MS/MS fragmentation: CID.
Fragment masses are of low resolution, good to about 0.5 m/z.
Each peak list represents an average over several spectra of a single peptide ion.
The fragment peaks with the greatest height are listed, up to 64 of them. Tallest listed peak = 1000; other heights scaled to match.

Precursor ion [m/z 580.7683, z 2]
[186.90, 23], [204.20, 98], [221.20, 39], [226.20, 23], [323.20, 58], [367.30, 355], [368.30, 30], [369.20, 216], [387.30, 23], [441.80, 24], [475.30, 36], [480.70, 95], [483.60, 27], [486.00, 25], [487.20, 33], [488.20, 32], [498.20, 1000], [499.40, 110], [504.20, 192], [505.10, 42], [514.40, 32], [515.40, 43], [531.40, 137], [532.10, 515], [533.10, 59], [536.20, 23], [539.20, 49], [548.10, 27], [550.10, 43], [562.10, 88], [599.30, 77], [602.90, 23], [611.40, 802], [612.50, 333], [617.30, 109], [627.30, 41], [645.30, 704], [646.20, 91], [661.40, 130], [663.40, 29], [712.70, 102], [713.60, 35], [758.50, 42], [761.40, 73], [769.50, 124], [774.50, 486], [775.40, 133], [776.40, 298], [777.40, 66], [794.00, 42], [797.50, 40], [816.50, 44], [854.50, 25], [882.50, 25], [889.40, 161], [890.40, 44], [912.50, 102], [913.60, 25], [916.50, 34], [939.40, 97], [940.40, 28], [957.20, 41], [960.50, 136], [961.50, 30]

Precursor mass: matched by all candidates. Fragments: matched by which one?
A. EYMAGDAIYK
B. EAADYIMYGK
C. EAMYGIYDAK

The peptide is EAADYIMYGK (B). Matches (b and y ions) = 1 for A, 13 for B and 2 for C.

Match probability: 0.99
Annotated peaks: y2 204.20, y3 367.30, y4 498.20, y5 611.40, y6 774.50, y7 889.40, y8 960.50, y8^2+ 480.70, b4 387.30, b6 663.40, b4-H2O 369.20, b6-H2O 645.30, b7-H2O 776.40, b8-H2O 939.40, y3 isotope 368.30, y4 isotope 499.40, y5 isotope 612.50, b6-H2O isotope 646.20, y6 isotope 775.40, b7-H2O isotope 777.40, y7 isotope 890.40, b8-H2O isotope 940.40, y8 isotope 961.50